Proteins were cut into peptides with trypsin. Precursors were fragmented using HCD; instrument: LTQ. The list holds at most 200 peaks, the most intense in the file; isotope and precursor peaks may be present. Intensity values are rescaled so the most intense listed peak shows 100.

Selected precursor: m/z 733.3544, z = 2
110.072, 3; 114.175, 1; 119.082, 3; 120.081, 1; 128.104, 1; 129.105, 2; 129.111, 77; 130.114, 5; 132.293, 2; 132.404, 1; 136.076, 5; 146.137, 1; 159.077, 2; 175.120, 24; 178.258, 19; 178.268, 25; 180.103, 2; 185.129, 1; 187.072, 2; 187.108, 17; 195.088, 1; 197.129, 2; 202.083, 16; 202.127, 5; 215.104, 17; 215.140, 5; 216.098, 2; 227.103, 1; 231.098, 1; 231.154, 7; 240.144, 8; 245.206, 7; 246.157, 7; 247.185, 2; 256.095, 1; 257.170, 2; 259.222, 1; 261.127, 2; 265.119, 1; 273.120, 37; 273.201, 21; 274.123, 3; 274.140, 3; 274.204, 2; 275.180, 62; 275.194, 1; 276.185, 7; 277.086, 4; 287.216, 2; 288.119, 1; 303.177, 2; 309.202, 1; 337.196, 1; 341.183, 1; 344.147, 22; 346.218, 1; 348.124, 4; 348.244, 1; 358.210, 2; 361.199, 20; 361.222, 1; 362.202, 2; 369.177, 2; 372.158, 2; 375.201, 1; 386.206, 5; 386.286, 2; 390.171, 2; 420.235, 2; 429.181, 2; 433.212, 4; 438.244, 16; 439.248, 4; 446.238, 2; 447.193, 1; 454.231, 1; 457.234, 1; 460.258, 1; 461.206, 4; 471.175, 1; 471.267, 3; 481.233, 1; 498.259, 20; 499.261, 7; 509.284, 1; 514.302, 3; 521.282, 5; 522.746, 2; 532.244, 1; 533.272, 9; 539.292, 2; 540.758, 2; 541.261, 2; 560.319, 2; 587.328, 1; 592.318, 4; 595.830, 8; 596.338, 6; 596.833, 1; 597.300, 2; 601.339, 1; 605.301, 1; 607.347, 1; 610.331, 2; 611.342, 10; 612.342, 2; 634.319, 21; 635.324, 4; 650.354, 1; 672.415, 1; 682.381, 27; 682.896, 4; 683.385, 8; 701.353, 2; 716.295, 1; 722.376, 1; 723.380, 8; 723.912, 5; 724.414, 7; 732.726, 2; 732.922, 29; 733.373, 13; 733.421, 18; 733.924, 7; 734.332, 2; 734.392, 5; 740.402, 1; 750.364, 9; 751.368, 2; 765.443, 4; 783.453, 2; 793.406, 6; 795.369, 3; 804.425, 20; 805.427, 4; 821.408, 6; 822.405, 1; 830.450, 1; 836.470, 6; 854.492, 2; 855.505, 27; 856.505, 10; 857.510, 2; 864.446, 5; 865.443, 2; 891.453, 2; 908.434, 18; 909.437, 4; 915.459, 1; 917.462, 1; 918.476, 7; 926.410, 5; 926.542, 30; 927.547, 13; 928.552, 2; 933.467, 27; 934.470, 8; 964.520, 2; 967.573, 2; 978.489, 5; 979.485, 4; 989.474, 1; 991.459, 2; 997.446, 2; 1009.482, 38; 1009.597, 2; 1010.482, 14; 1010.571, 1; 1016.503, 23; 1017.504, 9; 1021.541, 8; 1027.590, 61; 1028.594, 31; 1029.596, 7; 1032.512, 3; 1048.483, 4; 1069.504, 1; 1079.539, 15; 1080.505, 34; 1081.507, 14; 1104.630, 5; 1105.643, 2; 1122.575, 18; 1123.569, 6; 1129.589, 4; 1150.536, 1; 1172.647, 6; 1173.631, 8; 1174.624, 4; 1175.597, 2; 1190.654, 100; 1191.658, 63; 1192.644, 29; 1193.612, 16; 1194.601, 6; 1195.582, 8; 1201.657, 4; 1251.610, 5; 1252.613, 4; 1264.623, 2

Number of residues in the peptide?
The peptide is 14 residues long.

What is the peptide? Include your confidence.
1) SNAIM(ox)EAVTSAEAR (0.99)

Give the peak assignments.
175.120: y1, 202.083: b2, 246.157: y2, 256.095: b3-NH3, 273.120: b3, 274.123: b3 M+1, 358.210: a4, 369.177: b4-NH3, 375.201: y3, 386.206: b4, 446.238: y4, 532.244: y10-NH3 2+, 533.272: y5, 540.758: y10 2+, 541.261: y10 2+ M+1, 597.300: y11 2+, 634.319: y6, 635.324: y6 M+1, 701.353: precursor-CH4SO 2+, 716.295: b7-NH3, 804.425: y8, 805.427: y8 M+1, 915.459: y9-H2O, 933.467: y9, 934.470: y9 M+1, 1016.503: y10-CH4SO, 1017.504: y10-CH4SO M+1, 1080.505: y10, 1081.507: y10 M+1, 1129.589: y11-CH4SO, 1264.623: y12

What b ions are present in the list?
b2, b3 and b4.

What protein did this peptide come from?
Hypothetical conserved protein (RHE_CH02340, Q2K7R6), residues 1133 to 1146.

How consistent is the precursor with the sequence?
Compared with the calculated m/z (733.3512), the error amounts to +4.4 ppm.